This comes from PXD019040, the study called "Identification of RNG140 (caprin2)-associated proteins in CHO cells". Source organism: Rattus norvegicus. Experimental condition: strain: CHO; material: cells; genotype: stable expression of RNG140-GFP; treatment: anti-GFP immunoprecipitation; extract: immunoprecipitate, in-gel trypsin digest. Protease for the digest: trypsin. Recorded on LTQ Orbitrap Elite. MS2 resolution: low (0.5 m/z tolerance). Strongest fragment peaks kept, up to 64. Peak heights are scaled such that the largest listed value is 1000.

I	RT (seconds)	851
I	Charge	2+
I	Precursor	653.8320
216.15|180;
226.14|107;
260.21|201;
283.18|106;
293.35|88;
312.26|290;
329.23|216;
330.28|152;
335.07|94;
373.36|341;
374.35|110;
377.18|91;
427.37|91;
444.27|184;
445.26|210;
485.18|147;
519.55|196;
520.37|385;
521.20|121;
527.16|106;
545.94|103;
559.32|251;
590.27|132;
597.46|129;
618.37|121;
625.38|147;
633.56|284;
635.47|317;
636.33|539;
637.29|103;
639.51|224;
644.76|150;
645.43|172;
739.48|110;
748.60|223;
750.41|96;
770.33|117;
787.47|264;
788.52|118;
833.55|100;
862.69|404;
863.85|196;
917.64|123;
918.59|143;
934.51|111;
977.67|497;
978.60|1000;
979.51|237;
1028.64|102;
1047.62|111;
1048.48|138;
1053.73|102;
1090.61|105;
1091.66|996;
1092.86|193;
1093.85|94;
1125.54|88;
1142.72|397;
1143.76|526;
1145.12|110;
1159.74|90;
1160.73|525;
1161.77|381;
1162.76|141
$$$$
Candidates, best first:
1) DTLDNDIM(ox)LIK: confident, 99%
Mods: oxidation on M8; Mass error: +0.6 ppm; Matched intensity: 41%; Bond coverage: 9 of 10; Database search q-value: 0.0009; Residues the ladder does not order: D1-T2
Fragment matches: b10 at 1160.73; y8 at 977.67; y7 at 862.69; b10-H2O at 1142.72; y4 at 520.37; b10 isotope at 1161.77; y3 at 373.36; b3-H2O at 312.26; y5 at 633.56; b7 at 787.47; b5 at 559.32; y6 at 748.60; b4 at 445.26; y2 at 260.21; y7 isotope at 863.85; y4 isotope at 521.20; b7 isotope at 788.52; b8 at 934.51; b9 at 1047.62; y3 isotope at 374.35; y9 at 1090.61; y9^2 at 545.94; b4-H2O at 427.37